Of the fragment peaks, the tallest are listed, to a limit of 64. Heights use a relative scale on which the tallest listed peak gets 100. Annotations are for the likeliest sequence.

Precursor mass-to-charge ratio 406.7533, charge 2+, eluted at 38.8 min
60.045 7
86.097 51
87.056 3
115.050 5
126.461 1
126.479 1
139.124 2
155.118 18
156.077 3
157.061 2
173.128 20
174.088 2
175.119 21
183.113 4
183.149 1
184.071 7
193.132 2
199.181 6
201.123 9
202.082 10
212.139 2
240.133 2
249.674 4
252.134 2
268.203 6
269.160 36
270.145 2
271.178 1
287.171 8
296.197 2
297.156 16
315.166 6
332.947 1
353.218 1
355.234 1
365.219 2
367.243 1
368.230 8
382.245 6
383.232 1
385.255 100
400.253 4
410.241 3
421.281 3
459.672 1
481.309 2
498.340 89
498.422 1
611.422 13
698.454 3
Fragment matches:
175.119 → y1
385.255 → y3
498.340 → y4
249.674 → y4++
611.422 → y5
698.454 → y6
115.050 → b2
202.082 → b3
315.166 → b4
271.178 → y2-NH3
367.243 → y3-H2O
368.230 → y3-NH3
481.309 → y4-NH3
184.071 → b3-H2O
297.156 → b4-H2O
410.241 → b5-H2O
87.056 → a2
174.088 → a3
287.171 → a4
173.128 → int(SI-CO)
183.113 → int(SI-H2O)
201.123 → int(SI)
60.045 → imm S
86.097 → imm L/I
Peptide: GGSILPLR
Certainty: very high
Monoisotopic mass: 811.4916 Da
Precursor mass error: +0.6 ppm
Bonds covered: 5 of 7
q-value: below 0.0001
Source protein: alpha-glucosidase (SMACR_08660, A0A8S8ZKC9)
Organism: Sordaria macrospora
Order not shown by the fragments: P6-L7

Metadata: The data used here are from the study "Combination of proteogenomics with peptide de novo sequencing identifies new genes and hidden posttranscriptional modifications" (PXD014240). Sample source (organism): Sordaria macrospora. The sample: strain: R19027 (wild type); genotype: wild type; genome: PRJNA391581; material: mycelium; time: 7 days; medium: BMM liquid medium; method: trypsin digestion, pH 8. The proteins had been digested by trypsin.